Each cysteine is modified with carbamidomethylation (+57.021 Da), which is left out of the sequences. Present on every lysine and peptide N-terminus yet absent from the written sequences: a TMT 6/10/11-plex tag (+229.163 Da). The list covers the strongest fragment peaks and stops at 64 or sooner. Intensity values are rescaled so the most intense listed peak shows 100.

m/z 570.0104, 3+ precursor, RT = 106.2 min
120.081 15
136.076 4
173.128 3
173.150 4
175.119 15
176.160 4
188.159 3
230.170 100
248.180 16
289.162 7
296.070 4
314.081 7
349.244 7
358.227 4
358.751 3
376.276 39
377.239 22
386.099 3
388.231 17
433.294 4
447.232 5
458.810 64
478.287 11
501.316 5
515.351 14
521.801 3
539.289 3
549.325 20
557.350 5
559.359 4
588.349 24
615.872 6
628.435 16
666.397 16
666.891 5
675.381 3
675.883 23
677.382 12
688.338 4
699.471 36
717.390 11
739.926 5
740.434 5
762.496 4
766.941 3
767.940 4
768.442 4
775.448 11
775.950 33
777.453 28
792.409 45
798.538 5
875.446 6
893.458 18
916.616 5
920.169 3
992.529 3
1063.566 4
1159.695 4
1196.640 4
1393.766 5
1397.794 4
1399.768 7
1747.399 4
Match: FTAQDTVAIRK, 99%
Modified residues: only the fixed ones | Elemental formula: C71[13C]8H132N18[15N]2O21 | Mass error: +0.5 ppm | Bond coverage: 9 of 10 | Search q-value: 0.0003 | Protein match: GTPase IMAP family member 5 (GIMAP5, Q96F15) | Position in protein: 123-133 | Species: Homo sapiens | Precursor neutral mass: 1707.009 Da | Order taken from the database: I9-R10
Annotated peaks: 120.081: immonium F, 230.170: whole tag, 349.244: a1, 358.751: y4++, 376.276: y1, 377.239: b1, 458.810: y6++, 478.287: b2, 515.351: y2-NH3, 549.325: b3, 615.872: y9++, 628.435: y3-NH3, 666.397: y10++, 677.382: b4, 699.471: y4-NH3, 792.409: b5, 798.538: y5-NH3, 875.446: b6-H2O, 893.458: b6, 916.616: y6, 992.529: b7, 1063.566: b8, 1159.695: y8

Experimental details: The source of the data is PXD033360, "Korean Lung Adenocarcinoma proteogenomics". Sample origin: Homo sapiens. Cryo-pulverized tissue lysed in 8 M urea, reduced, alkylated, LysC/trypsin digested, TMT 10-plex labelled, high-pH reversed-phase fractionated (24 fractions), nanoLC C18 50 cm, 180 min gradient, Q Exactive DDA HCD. The sample: material: lung tissue; clinical group: never-smoker lung adenocarcinoma without EGFR or ALK alteration; extract: tryptic peptides, high-pH reversed-phase fraction, global proteome; fraction: 12. Proteins were digested with trypsin. Run on Q Exactive, fragmented with HCD.